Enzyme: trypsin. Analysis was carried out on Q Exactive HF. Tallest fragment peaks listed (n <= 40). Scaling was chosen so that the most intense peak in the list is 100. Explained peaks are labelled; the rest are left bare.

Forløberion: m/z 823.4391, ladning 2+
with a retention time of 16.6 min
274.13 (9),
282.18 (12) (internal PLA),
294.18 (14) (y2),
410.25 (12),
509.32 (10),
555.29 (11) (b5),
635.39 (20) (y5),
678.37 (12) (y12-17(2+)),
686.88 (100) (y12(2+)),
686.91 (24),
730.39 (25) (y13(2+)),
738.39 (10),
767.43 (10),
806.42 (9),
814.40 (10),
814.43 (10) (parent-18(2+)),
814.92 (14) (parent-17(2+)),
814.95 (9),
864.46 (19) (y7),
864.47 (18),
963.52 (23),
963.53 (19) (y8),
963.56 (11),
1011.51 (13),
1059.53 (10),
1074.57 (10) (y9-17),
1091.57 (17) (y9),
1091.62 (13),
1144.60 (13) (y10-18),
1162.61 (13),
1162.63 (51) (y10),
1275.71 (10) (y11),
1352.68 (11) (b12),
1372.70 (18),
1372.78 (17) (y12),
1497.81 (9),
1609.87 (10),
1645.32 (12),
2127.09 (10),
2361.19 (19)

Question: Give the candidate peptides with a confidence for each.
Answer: WSPLAQVNDKNVFK
Certainty: 99%
Other contenders: none close

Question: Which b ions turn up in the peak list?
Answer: b5 and b12.

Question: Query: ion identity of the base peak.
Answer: m/z 686.88: y12(2+), the last 12 residues (PLAQVNDKNVFK), charge 2+.